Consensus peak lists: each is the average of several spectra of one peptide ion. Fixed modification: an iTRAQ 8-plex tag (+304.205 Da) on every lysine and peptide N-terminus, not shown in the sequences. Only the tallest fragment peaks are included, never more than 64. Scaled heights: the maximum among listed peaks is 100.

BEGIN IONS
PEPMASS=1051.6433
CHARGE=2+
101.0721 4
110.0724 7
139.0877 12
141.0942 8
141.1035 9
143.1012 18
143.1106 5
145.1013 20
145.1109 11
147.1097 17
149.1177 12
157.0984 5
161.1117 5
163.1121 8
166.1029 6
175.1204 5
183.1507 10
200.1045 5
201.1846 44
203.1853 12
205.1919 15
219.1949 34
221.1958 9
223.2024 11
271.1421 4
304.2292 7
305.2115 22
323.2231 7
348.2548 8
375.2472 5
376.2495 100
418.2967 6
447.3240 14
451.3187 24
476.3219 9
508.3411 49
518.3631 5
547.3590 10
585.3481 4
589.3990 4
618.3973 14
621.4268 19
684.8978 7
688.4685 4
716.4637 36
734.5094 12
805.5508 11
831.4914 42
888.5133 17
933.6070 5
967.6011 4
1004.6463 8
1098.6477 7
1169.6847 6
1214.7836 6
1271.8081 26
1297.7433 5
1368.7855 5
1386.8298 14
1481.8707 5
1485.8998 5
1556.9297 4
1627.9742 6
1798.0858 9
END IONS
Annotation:
y(1)	451.3187
y(2)	508.3411
y(3)	621.4268
y(4)	734.5094
y(5)	805.5508
y(6)	933.6070
y(7)	1004.6463
y(9)	1214.7836
y(10)	1271.8081
y(11)	1386.8298
y(12)	1485.8998
y(13)	1556.9297
y(14)	1627.9742
b(1)	376.2495
b(5)	716.4637
b(6)	831.4914
b(7)	888.5133
b(9)	1098.6477
b(10)	1169.6847
b(11)	1297.7433
b(12)	1368.7855
b(13)	1481.8707
a(1)	348.2548
a(2)	447.3240
a(3)	518.3631
a(5)	688.4685
AQ internal	200.1045
AQA internal	271.1421
imm(Q)	101.0721
tag ion	305.2115
Best candidate: AVAAVN(+0.98)GPIAQALIGK - 0.99
Modifications: deamidation on N6
Chemical formula: C81[13C]14H164N24[15N]2O26
Calculated monoisotopic mass: 2101.2720 Da
Bonds covered: 14 of 15
Source protein: Enolase (eno, P0A6P9)
Organism: Escherichia coli
Order taken from the database: P8-I9

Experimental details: Sample from Escherichia coli. Fragmentation by HCD.